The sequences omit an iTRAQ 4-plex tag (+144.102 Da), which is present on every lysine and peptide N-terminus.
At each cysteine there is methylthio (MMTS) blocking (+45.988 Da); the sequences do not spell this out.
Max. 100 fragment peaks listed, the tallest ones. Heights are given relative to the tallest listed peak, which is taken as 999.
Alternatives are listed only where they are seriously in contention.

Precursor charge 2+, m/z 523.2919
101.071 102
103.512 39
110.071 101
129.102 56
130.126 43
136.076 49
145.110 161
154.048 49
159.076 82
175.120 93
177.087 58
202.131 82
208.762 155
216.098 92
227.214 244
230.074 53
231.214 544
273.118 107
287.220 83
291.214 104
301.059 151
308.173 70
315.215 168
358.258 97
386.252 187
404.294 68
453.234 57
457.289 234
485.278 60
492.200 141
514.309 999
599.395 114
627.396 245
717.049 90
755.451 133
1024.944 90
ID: GIAAGLQNTG (99%)
Modified residues: only the fixed ones
Molecular formula: C41[13C]3H76N13[15N]O15
Error: +0.7 ppm
Explained intensity: 54%
Backbone bonds with an ion: 8 of 9
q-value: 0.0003
Precursor neutral mass: 1044.569 Da
Residues the ladder does not order: T9-G10
Ion assignments: 101.071 is imm. Q | 145.110 is whole tag | 159.076 is y2-H2O+ | 177.087 is y2+ | 202.131 is b1+ | 216.098 is NT internal | 273.118 is y3-H2O+ | 287.220 is a2+ | 315.215 is b2+ | 358.258 is a3+ | 386.252 is b3+ | 457.289 is b4+ | 514.309 is b5+ | 627.396 is b6+ | 755.451 is b7+

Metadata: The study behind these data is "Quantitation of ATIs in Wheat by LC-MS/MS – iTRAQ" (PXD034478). The study's record names Triticum aestivum and Triticum turgidum subsp. durum. The sample: material: wholemeal flour (grain); extract: total extractable protein (50% 1-propanol, Tris-HCl, DTT), tryptic peptides; itraq mix: control cultivar (114, 116) and ATI-silenced line (115, 117). Digest: trypsin. The instrument was Q Exactive HF.